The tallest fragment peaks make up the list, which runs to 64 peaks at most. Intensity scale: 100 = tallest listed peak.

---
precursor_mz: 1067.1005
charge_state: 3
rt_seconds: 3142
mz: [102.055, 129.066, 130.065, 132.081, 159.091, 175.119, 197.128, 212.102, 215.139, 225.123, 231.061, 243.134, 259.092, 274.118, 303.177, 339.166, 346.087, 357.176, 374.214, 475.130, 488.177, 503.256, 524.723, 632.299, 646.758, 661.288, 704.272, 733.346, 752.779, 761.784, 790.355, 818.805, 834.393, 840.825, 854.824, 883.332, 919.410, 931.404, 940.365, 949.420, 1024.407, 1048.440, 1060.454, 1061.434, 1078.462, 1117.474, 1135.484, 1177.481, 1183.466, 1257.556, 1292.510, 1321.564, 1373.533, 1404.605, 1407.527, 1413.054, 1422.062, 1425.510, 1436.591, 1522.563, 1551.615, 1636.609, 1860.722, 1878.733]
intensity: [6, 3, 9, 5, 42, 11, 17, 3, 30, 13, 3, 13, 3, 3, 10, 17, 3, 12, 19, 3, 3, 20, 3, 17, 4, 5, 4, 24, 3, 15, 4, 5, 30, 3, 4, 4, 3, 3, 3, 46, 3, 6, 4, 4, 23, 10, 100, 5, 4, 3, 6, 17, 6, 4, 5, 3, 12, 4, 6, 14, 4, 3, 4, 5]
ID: EINPPPHTMEEEEDDDWGEDTTEEAQR (near certain)
Modified residues: none
Peak labels:
1135.484: y10
949.420: y8
159.091: Imm-W
215.139: a2
834.393: y7
733.346: y6
1078.462: y9
503.256: y4
374.214: y3
632.299: y5
339.166: b3-H2O
1321.564: y11
243.134: b2
225.123: b2-H2O
1422.062: y24 2+
357.176: b3
175.119: y1
1117.474: y10-H2O
303.177: y2
1436.591: y12
1373.533: y23 2+
102.055: a1
1878.733: b16
661.288: y11 2+
1551.615: y13
1060.454: y9-H2O
1860.722: b16-H2O
1404.605: b12
931.404: y8-H2O
346.087: internal DDD
1413.054: y24-H2O 2+
1257.556: b11-H2O
259.092: internal EE
488.177: internal DWGE
475.130: internal EDDD
212.102: internal NP
231.061: internal DD

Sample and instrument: The sample originates from Homo sapiens. Recorded for this sample: material: bladder tissue; method: LC-MS/MS, Q Exactive HF. MS2 fragmentation method: HCD.